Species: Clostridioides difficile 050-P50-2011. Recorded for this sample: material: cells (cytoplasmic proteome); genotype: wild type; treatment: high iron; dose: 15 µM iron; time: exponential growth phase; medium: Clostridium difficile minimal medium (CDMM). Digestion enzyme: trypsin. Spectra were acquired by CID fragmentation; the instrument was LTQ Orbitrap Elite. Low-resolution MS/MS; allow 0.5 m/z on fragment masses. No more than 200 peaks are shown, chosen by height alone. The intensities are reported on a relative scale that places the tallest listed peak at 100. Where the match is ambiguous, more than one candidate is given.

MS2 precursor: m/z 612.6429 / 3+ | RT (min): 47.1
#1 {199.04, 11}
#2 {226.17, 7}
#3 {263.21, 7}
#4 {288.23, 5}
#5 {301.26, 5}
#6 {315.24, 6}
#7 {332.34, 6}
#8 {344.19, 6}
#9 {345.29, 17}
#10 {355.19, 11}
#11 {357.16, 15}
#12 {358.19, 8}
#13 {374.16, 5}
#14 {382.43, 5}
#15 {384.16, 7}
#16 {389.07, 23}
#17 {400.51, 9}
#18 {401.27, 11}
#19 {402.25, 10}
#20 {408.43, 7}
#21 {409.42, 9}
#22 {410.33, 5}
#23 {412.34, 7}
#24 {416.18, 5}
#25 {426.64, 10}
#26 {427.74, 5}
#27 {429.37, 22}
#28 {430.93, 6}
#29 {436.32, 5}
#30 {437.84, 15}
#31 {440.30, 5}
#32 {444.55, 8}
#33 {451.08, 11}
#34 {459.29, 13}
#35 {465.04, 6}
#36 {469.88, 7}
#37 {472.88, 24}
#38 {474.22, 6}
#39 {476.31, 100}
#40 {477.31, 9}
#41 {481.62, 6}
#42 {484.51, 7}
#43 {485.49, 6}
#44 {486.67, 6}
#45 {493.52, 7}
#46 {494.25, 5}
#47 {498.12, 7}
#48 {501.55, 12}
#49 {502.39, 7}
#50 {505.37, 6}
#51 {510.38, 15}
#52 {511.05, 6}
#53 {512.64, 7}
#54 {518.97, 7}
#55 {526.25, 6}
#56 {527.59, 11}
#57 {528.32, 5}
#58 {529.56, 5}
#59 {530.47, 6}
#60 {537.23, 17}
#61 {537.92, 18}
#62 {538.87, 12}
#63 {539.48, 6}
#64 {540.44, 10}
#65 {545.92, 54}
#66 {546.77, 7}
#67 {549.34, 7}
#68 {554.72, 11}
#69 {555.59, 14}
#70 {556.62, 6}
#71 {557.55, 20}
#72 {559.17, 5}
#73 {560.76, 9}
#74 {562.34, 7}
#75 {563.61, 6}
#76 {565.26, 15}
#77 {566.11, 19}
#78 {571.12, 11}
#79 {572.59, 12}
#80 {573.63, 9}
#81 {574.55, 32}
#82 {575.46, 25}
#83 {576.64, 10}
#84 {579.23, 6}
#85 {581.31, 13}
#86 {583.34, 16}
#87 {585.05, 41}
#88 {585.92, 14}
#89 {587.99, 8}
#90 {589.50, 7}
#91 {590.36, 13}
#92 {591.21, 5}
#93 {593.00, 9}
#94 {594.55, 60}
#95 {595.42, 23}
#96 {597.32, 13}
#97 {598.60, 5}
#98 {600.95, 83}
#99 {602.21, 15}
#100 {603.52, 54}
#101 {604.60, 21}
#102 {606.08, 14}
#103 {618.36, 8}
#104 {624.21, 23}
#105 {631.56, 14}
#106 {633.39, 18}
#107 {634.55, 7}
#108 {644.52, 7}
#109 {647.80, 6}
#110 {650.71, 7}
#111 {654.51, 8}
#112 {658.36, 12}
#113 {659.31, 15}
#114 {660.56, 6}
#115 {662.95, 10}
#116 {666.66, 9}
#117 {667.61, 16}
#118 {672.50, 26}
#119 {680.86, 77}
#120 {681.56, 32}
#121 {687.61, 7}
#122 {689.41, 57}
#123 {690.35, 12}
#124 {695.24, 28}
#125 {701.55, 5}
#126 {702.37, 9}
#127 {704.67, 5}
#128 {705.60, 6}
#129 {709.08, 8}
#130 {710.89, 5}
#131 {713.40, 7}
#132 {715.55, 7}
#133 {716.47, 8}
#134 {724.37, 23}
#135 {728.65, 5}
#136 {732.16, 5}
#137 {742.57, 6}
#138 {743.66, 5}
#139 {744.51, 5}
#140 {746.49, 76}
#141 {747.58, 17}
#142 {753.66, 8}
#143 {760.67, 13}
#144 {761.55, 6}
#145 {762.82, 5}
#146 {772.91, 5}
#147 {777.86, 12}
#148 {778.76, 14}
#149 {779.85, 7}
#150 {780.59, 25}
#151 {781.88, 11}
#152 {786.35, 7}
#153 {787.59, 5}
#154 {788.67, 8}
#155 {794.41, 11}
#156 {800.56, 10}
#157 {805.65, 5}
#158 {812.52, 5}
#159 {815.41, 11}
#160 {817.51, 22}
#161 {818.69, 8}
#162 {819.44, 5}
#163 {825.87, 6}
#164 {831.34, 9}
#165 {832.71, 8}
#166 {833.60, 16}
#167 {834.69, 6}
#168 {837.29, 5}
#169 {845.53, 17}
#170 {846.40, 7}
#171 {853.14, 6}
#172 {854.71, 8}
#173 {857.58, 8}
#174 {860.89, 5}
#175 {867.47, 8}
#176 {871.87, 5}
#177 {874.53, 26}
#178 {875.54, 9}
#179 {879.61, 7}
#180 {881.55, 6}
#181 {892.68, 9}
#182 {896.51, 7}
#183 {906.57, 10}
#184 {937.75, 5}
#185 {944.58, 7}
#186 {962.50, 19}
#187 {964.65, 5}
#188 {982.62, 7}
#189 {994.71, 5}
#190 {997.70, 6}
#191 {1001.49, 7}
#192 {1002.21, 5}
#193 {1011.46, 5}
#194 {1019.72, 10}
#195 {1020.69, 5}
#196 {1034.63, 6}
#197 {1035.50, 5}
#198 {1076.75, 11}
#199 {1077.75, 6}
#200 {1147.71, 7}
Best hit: KFDELISEGGANVSGGQK
Confidence in the match: confident, 99%
Molecular formula: C78H126N22O29
Monoisotopic mass: 1834.9061 Da
Backbone bonds with an ion: 11 of 17
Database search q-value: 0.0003
Precursor neutral mass: 1834.907 Da
Annotation:
332.34  y3
476.31  y5
689.41  y7
817.51  y9
409.42  y9++
874.53  y10
437.84  y10++
545.92  y12++
854.71  y17++
633.39  b5
746.49  b6
833.60  b7
962.50  b8
510.38  b9++
1147.71  b11
574.55  b11++
631.56  b12++
680.86  b13++
724.37  b14++
459.29  y5-NH3
944.58  b8-H2O
845.53  b17++ or y17-H2O++
477.31  y5 13C
634.55  b5 13C
690.35  y7 13C
747.58  b6 13C
818.69  y9 13C
834.69  b7 13C
875.54  y10 13C